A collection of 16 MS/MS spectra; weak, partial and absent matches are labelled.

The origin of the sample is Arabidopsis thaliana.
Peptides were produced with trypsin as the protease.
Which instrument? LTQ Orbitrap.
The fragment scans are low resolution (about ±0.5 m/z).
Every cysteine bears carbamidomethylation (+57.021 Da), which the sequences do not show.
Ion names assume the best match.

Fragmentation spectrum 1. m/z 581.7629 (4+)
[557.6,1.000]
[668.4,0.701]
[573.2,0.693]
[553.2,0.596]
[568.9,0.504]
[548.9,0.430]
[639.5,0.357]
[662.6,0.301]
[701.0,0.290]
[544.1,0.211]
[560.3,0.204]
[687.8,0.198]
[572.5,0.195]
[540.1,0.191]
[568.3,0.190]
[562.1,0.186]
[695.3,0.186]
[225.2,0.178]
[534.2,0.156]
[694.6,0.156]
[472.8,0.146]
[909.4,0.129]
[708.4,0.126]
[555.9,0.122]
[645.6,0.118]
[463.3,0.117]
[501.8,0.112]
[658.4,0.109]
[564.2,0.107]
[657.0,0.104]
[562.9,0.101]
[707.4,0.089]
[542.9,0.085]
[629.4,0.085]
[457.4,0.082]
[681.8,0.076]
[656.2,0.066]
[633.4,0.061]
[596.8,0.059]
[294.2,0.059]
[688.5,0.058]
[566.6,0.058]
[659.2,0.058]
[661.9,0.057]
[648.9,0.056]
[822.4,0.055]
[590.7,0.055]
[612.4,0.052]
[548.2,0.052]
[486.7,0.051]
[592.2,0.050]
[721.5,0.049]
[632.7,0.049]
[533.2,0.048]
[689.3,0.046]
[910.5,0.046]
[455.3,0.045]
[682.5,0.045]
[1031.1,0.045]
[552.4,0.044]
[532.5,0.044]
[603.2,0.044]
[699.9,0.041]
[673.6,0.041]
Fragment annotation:
592.2 y6
707.4 y7 +D
822.4 y8 +D
909.4 y9 +S
455.3 y9(2+)
552.4 y11(2+) +GH
568.9 y16(3+)
701.0 y19(3+) +S(ph)QT
225.2 b2 +SH
708.4 b12(2+)
472.8 b12(3+)
501.8 b13(3+) +S
540.1 b14(3+) +D
668.4 y19-H3PO4(3+)
294.2 b3-H3PO4
603.2 b5-H2O
457.4 b8-H3PO4(2+)
590.7 b11-H3PO4(2+)
557.6 precursor-H3PO4(4+)
910.5 y9 M+1
Sequence: SHS(ph)QTFSRPLGHSDDTSASVK
Match probability: 65%
Runners-up: S(ph)HSQTFSRPLGHSDDTSASVK (prob. 15%); SHSQTFS(ph)RPLGHSDDTSASVK (prob. 10%); SHSQT(ph)FSRPLGHSDDTSASVK (prob. 10%)

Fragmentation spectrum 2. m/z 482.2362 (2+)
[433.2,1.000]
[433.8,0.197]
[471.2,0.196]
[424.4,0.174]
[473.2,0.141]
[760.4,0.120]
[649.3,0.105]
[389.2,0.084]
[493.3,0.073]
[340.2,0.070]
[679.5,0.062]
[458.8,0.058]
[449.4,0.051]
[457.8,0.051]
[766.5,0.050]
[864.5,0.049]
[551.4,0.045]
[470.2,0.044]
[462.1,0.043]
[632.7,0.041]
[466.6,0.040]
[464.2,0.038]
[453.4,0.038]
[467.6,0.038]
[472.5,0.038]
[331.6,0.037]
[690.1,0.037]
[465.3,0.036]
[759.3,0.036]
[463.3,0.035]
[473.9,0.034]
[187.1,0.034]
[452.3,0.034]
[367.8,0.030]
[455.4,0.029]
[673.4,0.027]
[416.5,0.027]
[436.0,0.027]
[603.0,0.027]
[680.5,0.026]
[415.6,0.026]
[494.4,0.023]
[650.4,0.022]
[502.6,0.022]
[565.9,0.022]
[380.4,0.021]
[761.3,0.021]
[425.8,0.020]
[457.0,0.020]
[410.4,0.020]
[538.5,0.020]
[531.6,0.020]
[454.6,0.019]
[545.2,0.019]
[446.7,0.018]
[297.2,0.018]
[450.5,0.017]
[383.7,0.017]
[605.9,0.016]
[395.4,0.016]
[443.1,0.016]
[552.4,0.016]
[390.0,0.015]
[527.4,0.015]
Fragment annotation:
493.3 y4
649.3 y5 +R
389.2 y6(2+) +Q
864.5 y7 +S
187.1 b2 +VS
471.2 b4 +QR
395.4 y4-H3PO4
679.5 y6-H3PO4
759.3 y6-H2O
760.4 y6-NH3
766.5 y7-H3PO4
453.4 b4-H2O
433.2 precursor-H3PO4(2+)
473.2 precursor-H2O(2+)
494.4 y4 M+1
650.4 y5 M+1
680.5 y6-H3PO4 M+1
761.3 y6-NH3 M+1
Sequence: VSQRPPS(ph)I
Match probability: 99%
Runners-up: nothing close

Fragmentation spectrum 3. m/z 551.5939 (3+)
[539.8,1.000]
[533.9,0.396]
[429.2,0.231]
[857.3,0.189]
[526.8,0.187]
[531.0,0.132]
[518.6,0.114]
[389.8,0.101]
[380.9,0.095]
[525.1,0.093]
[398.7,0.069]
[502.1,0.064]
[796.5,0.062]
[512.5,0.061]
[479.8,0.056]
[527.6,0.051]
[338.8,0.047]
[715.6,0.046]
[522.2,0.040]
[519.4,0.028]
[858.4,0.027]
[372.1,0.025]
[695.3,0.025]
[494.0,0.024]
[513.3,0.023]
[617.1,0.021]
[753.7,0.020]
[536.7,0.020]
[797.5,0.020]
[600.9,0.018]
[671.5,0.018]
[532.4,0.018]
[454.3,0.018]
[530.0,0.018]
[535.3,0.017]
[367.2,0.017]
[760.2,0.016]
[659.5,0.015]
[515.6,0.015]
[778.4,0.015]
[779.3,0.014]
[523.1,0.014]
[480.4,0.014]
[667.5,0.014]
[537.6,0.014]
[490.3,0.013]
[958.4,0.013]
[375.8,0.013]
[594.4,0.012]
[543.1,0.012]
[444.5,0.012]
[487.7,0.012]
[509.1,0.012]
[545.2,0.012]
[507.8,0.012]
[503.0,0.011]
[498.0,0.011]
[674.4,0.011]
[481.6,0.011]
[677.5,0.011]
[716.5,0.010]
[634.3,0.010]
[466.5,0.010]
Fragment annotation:
380.9 y6(2+)
857.3 y7 +P
429.2 y7(2+)
479.8 y8(2+) +T
695.3 b6
796.5 b7 +T
398.7 b7(2+)
389.8 b7-H2O(2+)
525.1 b10-H3PO4(2+)
797.5 b7 M+1
858.4 y7 M+1
Sequence: QHQSLTTPSS(ph)PVYK
Match probability: 65%
Runners-up: QHQSLTTPSSPVY(ph)K (prob. 20%); QHQSLTTPS(ph)SPVYK (prob. 15%)

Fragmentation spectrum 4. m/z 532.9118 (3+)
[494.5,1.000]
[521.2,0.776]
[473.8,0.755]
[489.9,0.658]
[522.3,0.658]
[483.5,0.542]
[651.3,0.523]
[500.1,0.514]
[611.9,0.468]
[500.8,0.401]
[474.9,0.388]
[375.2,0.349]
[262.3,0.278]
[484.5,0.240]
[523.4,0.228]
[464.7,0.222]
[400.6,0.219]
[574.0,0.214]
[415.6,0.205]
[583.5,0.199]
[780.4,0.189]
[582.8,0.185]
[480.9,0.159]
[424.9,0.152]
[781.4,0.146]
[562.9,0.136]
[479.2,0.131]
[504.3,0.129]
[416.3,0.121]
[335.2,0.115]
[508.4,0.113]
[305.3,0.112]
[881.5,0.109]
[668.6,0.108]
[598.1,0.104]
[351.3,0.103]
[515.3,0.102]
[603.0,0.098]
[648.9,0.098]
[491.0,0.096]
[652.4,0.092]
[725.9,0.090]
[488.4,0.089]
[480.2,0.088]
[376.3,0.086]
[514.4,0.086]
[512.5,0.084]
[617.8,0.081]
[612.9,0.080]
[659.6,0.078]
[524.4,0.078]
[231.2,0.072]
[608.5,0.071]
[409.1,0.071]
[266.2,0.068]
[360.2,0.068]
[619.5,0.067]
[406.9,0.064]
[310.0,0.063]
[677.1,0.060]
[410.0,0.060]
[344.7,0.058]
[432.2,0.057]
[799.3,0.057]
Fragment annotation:
375.2 y3 +ISR
522.3 y4 +F
651.3 y5 +E
780.4 y6 +E
881.5 y7 +T
489.9 y8(2+) +P
582.8 y9(2+) +W
266.2 b2 +KH
409.1 b6(2+)
473.8 b7(2+) +E
611.9 b9(2+) +EF
668.6 b10(2+) +I
504.3 y4-H2O
335.2 b3-H3PO4
799.3 b6-H2O
360.2 b6-H3PO4(2+)
424.9 b7-H3PO4(2+)
464.7 b7-H2O(2+)
562.9 b9-H3PO4(2+)
603.0 b9-H2O(2+)
619.5 b10-H3PO4(2+)
500.1 precursor-H3PO4(3+)
376.3 y3 M+1
523.4 y4 M+1
652.4 y5 M+1
Sequence: KHS(ph)WPTEEFISR
Match probability: 98%
Runners-up: nothing close

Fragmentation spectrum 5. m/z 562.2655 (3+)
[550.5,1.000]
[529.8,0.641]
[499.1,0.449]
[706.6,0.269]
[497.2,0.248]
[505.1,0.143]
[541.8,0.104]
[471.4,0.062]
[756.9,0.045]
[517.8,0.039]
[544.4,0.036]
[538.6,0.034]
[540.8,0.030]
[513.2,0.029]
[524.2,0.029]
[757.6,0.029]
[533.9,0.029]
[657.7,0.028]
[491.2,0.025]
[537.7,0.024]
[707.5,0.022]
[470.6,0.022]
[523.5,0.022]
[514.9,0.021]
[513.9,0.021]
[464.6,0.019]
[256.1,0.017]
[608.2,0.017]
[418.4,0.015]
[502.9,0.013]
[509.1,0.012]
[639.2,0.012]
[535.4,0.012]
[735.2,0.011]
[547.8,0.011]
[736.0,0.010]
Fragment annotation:
756.9 y13(2+)
505.1 y13(3+)
706.6 y12(2+) or b13(2+)
529.8 precursor-H3PO4(3+)
Sequence: ATTPVGRS(ph)PVTS(ph)PVR
Match probability: 80%
Runners-up: ATT(ph)PVGRSPVTS(ph)PVR (prob. 10%)

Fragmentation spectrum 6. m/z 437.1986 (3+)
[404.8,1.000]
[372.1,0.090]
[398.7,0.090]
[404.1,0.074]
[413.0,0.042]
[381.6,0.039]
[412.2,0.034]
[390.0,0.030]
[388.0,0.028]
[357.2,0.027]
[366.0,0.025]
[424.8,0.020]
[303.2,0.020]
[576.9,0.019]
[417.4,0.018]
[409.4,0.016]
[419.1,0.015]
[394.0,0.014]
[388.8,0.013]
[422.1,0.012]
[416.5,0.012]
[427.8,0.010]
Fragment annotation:
357.2 b3 +SLR
404.8 precursor-H3PO4(3+)
Sequence: SLRT(ph)S(ph)PVHPR
Match probability: 50%
Runners-up: S(ph)LRTS(ph)PVHPR (prob. 35%)

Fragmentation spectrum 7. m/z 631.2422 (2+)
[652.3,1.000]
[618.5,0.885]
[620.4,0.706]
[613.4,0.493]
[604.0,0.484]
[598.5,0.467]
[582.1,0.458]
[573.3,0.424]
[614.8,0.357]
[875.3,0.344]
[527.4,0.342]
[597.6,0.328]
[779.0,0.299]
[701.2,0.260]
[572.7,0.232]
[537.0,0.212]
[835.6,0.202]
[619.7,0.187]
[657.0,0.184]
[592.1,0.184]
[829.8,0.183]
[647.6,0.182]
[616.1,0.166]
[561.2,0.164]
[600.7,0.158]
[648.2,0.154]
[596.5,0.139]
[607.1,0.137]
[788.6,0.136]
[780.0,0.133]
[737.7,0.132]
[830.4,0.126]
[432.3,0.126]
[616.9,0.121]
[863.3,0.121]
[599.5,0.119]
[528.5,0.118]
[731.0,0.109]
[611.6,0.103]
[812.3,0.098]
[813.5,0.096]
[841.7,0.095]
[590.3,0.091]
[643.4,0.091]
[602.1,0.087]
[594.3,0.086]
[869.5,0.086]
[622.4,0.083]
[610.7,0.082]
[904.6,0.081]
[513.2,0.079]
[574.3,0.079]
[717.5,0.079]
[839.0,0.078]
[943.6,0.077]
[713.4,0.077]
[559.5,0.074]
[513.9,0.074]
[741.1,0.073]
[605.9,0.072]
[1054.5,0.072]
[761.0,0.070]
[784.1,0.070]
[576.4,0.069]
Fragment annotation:
513.2 y4
701.2 y6 +ST
830.4 y7 +E
943.6 y8 +L
537.0 y9(2+) +E
432.3 b3 +(ac)-M(ox)EL
561.2 b4 +E
648.2 b5 +S
812.3 y7-H2O
1054.5 y9-H2O
582.1 precursor-H3PO4(2+)
622.4 precursor-H2O(2+)
Sequence: (ac)-M(ox)ELESTS(ph)NGR
Match probability: 85%
Runners-up: (ac)-M(ox)ELEST(ph)SNGR (prob. 10%)

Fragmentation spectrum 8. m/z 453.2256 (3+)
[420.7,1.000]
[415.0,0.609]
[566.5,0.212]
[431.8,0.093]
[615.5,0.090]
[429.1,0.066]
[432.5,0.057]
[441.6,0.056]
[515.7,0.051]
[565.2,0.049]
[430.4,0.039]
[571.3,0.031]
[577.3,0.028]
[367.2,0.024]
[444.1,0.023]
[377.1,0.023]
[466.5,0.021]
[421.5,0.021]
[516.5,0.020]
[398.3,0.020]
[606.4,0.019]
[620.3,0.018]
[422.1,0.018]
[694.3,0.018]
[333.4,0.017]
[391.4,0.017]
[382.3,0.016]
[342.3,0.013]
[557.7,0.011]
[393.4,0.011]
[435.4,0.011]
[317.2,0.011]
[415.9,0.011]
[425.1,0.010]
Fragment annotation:
430.4 y4
577.3 y5 +F
367.2 y6(2+) +R
431.8 y7(2+) +E
565.2 y9(2+) +VS(ph)
615.5 y10(2+) +T
466.5 y8-H3PO4(2+)
566.5 y10-H3PO4(2+)
420.7 precursor-H3PO4(3+)
Sequence: KTVS(ph)ERFPASR
Match probability: 90%
Runners-up: KT(ph)VSERFPASR (prob. 10%)

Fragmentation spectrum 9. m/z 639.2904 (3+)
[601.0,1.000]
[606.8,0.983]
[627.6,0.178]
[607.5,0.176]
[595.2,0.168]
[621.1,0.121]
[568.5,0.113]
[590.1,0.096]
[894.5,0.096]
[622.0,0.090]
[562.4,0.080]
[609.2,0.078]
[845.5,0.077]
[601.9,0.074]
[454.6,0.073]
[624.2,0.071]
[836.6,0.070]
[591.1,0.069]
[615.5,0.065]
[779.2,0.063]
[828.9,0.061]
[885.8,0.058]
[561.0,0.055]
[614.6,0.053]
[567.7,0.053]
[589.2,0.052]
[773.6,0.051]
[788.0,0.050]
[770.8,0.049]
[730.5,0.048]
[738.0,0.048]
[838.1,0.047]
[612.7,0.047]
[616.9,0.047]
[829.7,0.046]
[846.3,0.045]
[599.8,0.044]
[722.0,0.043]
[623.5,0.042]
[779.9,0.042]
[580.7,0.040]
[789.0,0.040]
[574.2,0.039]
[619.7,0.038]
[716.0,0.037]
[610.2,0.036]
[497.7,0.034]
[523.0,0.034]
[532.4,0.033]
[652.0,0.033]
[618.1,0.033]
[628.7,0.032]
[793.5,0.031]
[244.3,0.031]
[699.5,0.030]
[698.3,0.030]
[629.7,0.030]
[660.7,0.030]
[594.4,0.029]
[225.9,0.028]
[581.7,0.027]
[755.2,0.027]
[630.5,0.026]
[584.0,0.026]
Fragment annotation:
698.3 y6
894.5 y16(2+)
793.5 b7
561.0 b11-H3PO4(2+)
601.0 b11-H2O(2+)
788.0 b15-H3PO4(2+)
606.8 precursor-H3PO4(3+)
Sequence: KLEIATHNSGS(ph)LSSS(ph)PK
Match probability: 45%
Runners-up: KLEIATHNS(ph)GSLSSS(ph)PK (prob. 20%); KLEIATHNSGS(ph)LSS(ph)SPK (prob. 10%); KLEIATHNSGS(ph)LS(ph)SSPK (prob. 5%)

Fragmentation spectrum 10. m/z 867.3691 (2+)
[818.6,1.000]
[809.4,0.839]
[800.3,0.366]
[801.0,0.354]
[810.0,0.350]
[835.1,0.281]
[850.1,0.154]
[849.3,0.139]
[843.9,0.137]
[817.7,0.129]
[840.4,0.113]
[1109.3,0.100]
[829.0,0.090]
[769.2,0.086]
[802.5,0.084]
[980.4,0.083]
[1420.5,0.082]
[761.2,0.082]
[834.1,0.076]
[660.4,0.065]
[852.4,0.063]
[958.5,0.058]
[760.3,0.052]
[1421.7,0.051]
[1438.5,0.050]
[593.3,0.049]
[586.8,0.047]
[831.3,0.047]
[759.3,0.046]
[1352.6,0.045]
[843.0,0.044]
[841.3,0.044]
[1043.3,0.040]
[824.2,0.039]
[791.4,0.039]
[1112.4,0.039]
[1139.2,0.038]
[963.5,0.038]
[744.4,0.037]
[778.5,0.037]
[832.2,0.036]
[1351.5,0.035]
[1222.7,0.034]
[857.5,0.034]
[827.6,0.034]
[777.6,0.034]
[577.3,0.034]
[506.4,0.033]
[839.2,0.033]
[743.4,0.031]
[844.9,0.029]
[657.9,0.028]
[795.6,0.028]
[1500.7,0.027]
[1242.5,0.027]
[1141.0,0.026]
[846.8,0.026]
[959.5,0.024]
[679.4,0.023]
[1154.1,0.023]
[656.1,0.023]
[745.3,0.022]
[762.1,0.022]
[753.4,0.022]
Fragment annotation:
593.3 y5
852.4 y7 +CV
980.4 y8 +Q
1109.3 y9 +E
1351.5 y11 +EL
1438.5 y12 +S
1242.5 b10
835.1 y7-NH3
1420.5 y12-H2O
656.1 b6-H3PO4
1043.3 b9-H3PO4
818.6 precursor-H3PO4(2+)
Sequence: S(ph)KSELEQCVTEESK
Match probability: 90%
Runners-up: SKS(ph)ELEQCVTEESK (prob. 10%)

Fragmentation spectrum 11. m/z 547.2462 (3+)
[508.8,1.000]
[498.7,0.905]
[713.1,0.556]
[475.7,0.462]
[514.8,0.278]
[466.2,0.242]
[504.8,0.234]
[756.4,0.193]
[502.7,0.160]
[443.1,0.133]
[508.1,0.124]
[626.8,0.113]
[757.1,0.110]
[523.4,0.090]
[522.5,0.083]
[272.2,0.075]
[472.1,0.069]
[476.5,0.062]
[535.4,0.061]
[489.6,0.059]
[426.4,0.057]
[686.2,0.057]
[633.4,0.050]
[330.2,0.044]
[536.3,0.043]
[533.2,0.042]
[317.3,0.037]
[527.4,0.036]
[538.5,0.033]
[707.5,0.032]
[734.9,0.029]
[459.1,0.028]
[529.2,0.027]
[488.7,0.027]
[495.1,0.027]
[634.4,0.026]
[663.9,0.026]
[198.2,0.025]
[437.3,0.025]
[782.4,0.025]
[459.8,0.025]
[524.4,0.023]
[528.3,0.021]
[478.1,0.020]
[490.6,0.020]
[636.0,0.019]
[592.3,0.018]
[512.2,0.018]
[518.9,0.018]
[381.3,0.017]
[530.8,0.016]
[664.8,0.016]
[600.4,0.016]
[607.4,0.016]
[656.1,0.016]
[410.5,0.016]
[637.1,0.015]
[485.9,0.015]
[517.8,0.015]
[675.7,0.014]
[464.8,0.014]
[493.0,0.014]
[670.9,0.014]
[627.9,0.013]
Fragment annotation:
272.2 y2 +PR
633.4 y5 +PPS(ph)
508.1 y8(2+) +SS(ph)K
713.1 y12(2+)
475.7 y12(3+)
756.4 y13(2+) +S
535.4 y5-H3PO4
663.9 y12-H3PO4(2+)
707.5 y13-H3PO4(2+)
522.5 y14-H2O(3+)
198.2 b3-H2O
514.8 precursor-H3PO4(3+)
634.4 y5 M+1
Sequence: GASPQAISS(ph)KPPS(ph)PR
Match probability: 55%
Runners-up: GASPQAIS(ph)SKPPS(ph)PR (prob. 40%)

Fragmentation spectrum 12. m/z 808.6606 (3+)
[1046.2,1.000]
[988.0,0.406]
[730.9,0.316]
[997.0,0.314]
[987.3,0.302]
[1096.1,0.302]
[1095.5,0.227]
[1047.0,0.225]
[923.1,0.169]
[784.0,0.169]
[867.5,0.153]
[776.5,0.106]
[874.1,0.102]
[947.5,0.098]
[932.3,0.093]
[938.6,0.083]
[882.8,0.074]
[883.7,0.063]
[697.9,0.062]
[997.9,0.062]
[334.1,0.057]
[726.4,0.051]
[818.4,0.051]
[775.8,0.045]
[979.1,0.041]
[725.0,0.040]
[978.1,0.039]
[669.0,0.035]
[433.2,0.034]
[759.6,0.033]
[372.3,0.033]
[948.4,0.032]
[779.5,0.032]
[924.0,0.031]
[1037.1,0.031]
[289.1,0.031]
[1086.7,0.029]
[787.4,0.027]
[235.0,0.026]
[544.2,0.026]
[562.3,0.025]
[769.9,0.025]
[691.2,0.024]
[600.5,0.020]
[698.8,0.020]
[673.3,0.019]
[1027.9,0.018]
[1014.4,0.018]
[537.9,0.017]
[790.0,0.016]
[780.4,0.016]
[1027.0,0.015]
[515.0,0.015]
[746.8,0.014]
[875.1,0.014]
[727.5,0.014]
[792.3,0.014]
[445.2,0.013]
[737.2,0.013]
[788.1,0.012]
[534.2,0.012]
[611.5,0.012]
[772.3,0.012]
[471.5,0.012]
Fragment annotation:
372.3 y3 +KPK
669.0 y11(2+)
726.4 y12(2+) +D
784.0 y13(2+) +D
867.5 y14(2+) +S(ph)
932.3 y15(2+) +E
1046.2 y17(2+) +VE
1095.5 y18(2+) +V
730.9 y18(3+)
235.0 b2 +SF
334.1 b3 +V
433.2 b4 +V
562.3 b5 +E
691.2 b6 +E
818.4 y14-H3PO4(2+)
882.8 y15-H3PO4(2+)
923.1 y15-H2O(2+)
947.5 y16-H3PO4(2+)
544.2 b5-H2O
978.1 b17-H3PO4(2+)
776.5 precursor-H3PO4(3+)
Sequence: SFVVEES(ph)DDDM(ox)DETEEVKPK
Match probability: 99%
Runners-up: nothing close

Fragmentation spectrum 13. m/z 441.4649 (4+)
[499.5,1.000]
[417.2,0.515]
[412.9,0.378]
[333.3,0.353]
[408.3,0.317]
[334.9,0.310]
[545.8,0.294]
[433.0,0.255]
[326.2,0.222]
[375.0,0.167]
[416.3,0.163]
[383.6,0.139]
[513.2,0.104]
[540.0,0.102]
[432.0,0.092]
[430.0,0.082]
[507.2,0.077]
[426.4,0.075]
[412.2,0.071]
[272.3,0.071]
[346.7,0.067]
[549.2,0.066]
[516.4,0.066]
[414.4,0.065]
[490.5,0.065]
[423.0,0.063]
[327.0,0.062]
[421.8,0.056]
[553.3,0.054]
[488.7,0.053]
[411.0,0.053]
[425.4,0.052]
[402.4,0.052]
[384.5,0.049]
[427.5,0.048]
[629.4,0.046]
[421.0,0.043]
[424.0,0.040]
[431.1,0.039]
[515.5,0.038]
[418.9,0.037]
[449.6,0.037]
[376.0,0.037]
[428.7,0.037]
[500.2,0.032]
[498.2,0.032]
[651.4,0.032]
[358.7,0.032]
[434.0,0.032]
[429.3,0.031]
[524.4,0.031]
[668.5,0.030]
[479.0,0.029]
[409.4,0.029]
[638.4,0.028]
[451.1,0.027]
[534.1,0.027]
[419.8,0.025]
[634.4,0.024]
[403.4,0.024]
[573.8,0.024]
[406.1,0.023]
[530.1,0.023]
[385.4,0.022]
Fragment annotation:
553.3 y5
499.5 y9(2+)
333.3 y9(3+)
545.8 y14(3+)
334.9 b6-H3PO4(2+)
383.6 b6(2+) or b7-H3PO4(2+)
432.0 b8-H3PO4(2+) or b7(2+)
417.2 precursor-H3PO4(4+)
Sequence: KSLNRS(ph)PPSYGSHPR
Match probability: 60%
Runners-up: KS(ph)LNRSPPSYGSHPR (prob. 35%)

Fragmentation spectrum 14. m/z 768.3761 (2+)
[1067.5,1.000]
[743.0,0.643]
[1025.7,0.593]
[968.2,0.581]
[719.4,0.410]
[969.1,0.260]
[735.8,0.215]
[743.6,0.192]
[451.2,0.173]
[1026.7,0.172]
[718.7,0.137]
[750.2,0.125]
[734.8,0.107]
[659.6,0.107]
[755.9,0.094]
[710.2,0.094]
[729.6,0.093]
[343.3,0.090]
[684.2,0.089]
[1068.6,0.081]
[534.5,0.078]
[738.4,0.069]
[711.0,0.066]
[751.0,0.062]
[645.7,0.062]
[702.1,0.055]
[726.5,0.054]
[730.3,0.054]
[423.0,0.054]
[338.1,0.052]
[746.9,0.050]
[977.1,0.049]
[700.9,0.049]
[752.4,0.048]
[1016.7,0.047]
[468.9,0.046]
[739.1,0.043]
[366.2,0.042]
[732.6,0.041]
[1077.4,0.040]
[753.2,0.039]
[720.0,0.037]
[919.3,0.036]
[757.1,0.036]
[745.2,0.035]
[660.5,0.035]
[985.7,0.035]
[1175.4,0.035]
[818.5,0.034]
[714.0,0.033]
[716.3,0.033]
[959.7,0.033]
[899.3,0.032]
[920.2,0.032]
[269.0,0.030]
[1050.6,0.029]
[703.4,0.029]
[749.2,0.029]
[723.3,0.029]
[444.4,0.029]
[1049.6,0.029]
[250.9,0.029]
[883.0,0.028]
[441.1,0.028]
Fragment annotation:
343.3 y3 +PVK
444.4 y4 +T
899.3 y8
1067.5 y10 +PA
269.0 b2 +S(ph)T
1049.6 y10-H2O
1050.6 y10-NH3
250.9 b2-H2O
338.1 b3-H2O
451.2 b4-H2O
1175.4 b11-H2O
719.4 precursor-H3PO4(2+)
1068.6 y10 M+1
Sequence: S(ph)TSIPANNNLTPVK
Match probability: 70%
Runners-up: ST(ph)SIPANNNLTPVK (prob. 15%)

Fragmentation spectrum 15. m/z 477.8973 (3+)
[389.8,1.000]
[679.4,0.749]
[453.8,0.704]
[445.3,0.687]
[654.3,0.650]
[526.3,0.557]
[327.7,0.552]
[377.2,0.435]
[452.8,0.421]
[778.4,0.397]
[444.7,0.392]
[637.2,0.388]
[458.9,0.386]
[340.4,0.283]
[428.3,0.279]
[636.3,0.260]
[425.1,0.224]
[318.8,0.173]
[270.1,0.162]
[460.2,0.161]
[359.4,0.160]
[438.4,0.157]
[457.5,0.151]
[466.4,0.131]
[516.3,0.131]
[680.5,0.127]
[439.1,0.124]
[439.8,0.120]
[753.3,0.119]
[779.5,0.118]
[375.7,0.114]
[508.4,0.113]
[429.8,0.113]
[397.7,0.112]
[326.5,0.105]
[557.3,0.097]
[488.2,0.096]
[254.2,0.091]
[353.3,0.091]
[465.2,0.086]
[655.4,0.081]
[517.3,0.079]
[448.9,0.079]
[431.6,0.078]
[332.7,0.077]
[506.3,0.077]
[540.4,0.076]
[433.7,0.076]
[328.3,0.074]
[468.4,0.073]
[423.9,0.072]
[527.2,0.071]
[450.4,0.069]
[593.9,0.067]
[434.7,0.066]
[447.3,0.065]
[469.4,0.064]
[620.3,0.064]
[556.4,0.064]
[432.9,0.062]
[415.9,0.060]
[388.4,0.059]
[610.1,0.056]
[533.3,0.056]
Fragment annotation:
526.3 y4
654.3 y5 +Q
327.7 y5(2+)
753.3 y6 +V
377.2 y6(2+)
458.9 y7(2+) +Y
540.4 y8(2+) +Y
254.2 b2 +RP
353.3 b3 +V
516.3 b4 +Y
679.4 b5 +Y
340.4 b5(2+)
778.4 b6 +V
389.8 b6(2+)
453.8 b7(2+) +Q
428.3 y4-H3PO4
556.4 y5-H3PO4
318.8 y5-H2O(2+)
328.3 y6-H3PO4(2+)
488.2 b8-H3PO4(2+) or a4
445.3 precursor-H3PO4(3+)
527.2 y4 M+1
680.5 b5 M+1
779.5 b6 M+1
Sequence: RPVYYVQS(ph)PSR
Match probability: 80%
Runners-up: RPVYYVQSPS(ph)R (prob. 20%)

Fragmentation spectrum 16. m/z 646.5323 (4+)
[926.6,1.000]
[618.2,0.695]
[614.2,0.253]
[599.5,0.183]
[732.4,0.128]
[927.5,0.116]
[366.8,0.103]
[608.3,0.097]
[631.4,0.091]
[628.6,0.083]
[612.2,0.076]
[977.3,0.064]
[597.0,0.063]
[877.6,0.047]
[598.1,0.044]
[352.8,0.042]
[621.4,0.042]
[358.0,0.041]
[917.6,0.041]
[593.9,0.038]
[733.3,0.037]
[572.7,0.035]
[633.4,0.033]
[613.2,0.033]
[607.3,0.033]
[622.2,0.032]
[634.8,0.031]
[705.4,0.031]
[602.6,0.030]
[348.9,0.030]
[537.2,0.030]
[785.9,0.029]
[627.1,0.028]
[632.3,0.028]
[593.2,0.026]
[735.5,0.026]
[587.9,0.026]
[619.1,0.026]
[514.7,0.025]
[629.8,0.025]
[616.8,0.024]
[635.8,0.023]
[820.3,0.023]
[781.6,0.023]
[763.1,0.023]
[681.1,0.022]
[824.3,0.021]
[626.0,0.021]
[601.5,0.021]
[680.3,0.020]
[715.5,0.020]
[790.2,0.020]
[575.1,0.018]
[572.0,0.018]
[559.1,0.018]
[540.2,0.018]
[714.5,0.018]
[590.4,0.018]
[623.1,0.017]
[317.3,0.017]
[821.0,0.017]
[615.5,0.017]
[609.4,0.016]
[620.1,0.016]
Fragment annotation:
599.5 y5
705.4 y12(2+)
763.1 y13(2+) +D
926.6 y16(2+) +PDD
618.2 y16(3+)
631.4 b6
732.4 b7 +T
366.8 b7(2+)
587.9 b11(2+)
614.2 b6-NH3
632.3 b6 M+1
733.3 b7 M+1
Sequence: SKDSNVTPDDDVSGM(ox)RS(ph)PSAFFK
Match probability: 80%
Runners-up: SKDSNVTPDDDVSGM(ox)RSPS(ph)AFFK (prob. 10%); SKDSNVTPDDDVS(ph)GM(ox)RSPSAFFK (prob. 5%)